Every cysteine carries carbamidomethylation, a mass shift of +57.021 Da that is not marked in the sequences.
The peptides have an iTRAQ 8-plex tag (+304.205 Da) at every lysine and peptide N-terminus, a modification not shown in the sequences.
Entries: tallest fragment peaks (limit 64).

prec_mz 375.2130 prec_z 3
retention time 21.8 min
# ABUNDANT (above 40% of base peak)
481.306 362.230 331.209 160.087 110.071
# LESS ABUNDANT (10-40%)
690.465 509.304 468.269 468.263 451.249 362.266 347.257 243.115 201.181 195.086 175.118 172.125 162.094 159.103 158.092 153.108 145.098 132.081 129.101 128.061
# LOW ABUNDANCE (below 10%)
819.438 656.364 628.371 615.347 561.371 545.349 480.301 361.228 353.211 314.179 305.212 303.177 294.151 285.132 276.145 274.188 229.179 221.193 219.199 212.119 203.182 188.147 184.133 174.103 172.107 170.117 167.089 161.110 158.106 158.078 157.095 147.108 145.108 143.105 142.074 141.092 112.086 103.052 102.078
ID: GFFHGVR
Assignment confidence: 0.99
Lower-ranked matches: none
Mods: only the fixed ones
Monoisotopic mass: 1122.6241 Da
Error: -6.2 ppm
Bonds covered: 6 of 6
Protein: Tricarboxylate transport protein, mitochondrial (Slc25a1, Q8JZU2)
Position in protein: 163-169
Explained peaks: 175.118 is y1, 274.188 is y2, 331.209 is y3, 468.269 is y4, 615.347 is y5, 362.230 is b1, 509.304 is b2, 656.364 is b3, 158.092 is y1-NH3, 314.179 is y3-NH3, 451.249 is y4-NH3, 481.306 is a2, 628.371 is a3, 195.086 is HG internal, 110.071 is immonium H, 112.086 is immonium R-NH3, 305.212 is tag ion

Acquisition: The origin of the sample is Mus musculus. Conditions of this sample: material: cultured fibroblast cells; time: 24 h treatment; medium: DMEM with 10% fetal bovine serum; mixed in run: normal NIH-3T3 and Ras-transformed NIH-3T3 cells treated with vehicle (DMSO), geldanamycin, PU-H71 or pochoxime A. The digestion used trypsin. Measured on TripleTOF 5600.